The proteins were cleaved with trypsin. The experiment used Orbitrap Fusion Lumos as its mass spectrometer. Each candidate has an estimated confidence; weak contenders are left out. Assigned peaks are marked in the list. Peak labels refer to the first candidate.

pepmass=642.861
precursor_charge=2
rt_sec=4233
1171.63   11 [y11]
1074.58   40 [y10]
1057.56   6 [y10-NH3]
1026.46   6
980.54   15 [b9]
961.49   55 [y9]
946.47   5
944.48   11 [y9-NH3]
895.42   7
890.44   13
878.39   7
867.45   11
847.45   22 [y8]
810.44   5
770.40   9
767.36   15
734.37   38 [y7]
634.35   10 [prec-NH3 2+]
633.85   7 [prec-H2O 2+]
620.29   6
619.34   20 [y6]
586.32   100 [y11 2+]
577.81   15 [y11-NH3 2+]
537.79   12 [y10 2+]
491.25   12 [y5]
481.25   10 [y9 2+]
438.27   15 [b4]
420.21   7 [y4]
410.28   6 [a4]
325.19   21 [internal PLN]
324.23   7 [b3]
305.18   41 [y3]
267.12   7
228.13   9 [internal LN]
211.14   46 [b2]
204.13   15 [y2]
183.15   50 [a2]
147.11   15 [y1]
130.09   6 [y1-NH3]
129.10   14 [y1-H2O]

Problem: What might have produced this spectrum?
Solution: {"LPLNIDKADTGK": "99%"}

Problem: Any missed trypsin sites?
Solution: 1, after K7.